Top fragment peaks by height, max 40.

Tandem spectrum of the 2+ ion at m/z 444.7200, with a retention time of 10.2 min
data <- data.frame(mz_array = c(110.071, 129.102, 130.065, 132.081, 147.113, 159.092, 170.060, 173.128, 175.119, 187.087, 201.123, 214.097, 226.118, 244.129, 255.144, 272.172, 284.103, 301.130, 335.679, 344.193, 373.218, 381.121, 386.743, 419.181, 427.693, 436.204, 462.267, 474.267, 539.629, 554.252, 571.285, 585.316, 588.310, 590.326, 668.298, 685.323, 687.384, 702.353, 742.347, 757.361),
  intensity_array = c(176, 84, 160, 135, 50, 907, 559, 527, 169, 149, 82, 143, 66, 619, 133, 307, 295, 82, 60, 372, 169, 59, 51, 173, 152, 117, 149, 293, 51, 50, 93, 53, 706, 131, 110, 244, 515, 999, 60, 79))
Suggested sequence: WNNTTPR
Estimated probability: 99%
Close rivals: n/a
Mods: none; Chemical formula: C38H57N13O12; Precursor error: +0.5 ppm; Explained intensity: 48%; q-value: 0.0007; From protein: Sun protein (Amuc_0561, B2UP28); Protein positions: 166-172; Species: Akkermansia muciniphila; Measured neutral mass: 887.425 Da
Fragment annotation: 175.119: y1+ | 272.172: y2+ | 373.218: y3+ | 474.267: y4+ | 588.310: y5+ | 702.353: y6+ | 301.130: b2+ | 255.144: y2-NH3+ | 571.285: y5-NH3+ | 685.323: y6-NH3+ | 284.103: b2-NH3+ | 436.204: parent-NH3++ | 159.092: imm W

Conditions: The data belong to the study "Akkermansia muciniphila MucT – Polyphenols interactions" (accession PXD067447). The sample material stems from Akkermansia muciniphila ATCC BAA-835. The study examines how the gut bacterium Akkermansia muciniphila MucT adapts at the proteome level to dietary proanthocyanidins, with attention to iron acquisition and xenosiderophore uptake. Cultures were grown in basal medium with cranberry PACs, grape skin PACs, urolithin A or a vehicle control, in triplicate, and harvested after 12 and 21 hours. Sample details: strain: MucT (ATCC BAA-835); material: cells; medium: basal medium; treatment: vehicle control; time: 12 h. Proteins were proteolysed with trypsin. Precursors were fragmented using HCD; instrument: Orbitrap Exploris 480.